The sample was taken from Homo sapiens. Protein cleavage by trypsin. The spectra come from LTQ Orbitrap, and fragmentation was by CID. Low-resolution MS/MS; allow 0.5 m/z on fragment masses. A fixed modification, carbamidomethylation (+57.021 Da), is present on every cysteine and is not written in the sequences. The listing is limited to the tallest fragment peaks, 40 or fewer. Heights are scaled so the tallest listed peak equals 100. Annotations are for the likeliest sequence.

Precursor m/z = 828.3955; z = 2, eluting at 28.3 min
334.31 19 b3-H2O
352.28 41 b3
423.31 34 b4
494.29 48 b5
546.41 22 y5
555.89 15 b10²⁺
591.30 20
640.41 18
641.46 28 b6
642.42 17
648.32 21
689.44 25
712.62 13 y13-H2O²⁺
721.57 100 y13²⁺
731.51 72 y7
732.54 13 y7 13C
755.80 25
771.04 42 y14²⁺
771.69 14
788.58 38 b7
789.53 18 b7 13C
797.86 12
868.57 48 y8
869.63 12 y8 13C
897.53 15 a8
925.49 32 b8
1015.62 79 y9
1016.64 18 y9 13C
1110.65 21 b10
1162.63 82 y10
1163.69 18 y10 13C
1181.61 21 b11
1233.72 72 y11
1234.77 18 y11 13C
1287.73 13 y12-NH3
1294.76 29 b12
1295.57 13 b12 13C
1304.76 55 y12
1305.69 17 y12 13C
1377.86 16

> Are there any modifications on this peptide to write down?
No, none.

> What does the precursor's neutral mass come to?
That works out to 1654.776 Da: (m/z − 1.00728) × 2.

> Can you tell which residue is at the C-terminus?
The residue is lysine (K).

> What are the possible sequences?
DVHAAFFHGQALTNK
Estimated confidence: confident, 99%
Other candidates: none found

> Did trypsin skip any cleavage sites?
None were missed.

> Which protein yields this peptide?
Ceruloplasmin (CP, P00450), residues 293 to 307.

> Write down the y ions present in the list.
y5, y7, y8, y9, y10, y11, y12, y13 and y14.

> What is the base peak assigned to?
You are looking at y13²⁺ at m/z 721.57, which corresponds to the last 13 residues (HAAFFHGQALTNK), charge 2+.